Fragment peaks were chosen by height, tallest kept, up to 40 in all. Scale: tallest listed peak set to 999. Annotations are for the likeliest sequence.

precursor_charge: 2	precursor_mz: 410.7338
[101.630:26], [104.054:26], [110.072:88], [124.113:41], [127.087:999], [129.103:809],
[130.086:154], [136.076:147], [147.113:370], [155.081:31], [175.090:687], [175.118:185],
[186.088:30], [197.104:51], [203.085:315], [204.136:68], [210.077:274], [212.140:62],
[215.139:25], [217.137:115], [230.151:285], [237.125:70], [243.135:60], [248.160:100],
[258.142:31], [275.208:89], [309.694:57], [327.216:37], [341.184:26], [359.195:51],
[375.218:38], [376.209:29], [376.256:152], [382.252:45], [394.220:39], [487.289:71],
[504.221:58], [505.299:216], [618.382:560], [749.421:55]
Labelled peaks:
  147.113 y1
  275.208 y2
  376.256 y3
  505.299 y4
  618.382 y5
  309.694 y5++
  749.421 y6
  375.218 y6++
  203.085 b2
  129.103 y1-H2O
  130.086 y1-NH3
  487.289 y4-H2O
  175.090 a2
  212.140 int TK-H2O
  215.139 int IE-CO
  230.151 int TK
  243.135 int IE
  341.184 int ETK-H2O
  359.195 int ETK
  104.054 imm(M)
Assignment: AMIETKK [0.99]
Chemical formula: C35H65N9O11S | Precursor mass error: +0.8 ppm | Backbone bonds with an ion: 6 of 6 | From protein: Putative carboxypeptidase YocD (yocD, O35046) | Protein's organism: Bacillus subtilis | Measured neutral mass: 819.453 Da | Residues the ladder does not order: none

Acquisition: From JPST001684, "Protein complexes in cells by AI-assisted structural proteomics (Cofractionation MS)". In terms of species, the sample is from Bacillus subtilis subsp. subtilis str. 168. The digesting enzyme was trypsin. The peptides were measured on Q Exactive.